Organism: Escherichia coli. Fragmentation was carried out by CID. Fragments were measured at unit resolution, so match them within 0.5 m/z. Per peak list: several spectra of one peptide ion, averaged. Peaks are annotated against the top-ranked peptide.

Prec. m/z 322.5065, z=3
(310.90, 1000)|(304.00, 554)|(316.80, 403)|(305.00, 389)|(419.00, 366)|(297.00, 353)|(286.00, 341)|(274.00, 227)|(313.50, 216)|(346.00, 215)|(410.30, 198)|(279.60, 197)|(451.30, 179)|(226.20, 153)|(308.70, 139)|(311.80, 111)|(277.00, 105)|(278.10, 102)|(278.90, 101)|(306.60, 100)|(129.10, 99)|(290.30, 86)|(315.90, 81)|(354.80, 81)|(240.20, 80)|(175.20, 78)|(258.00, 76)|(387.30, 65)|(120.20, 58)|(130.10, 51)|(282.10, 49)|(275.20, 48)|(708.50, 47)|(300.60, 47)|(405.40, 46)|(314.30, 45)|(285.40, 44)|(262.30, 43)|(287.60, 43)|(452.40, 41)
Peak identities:
immonium F 120.20
y1 175.20
y3++ 226.20
b2-H2O 240.20
y6+++ 279.60
y4++ 290.30
y2 304.00
parent-H2O+++ 316.80
y5++ 354.80
y6++ 419.00
y3 451.30
y3 isotope 452.40
y5 708.50
Leading candidate: (+42.01)-SKEKFER
P(correct): 99%
PTMs: acetylation on the N-terminus
Share of listed intensity explained: 35%
Cleavages seen: 6 of 6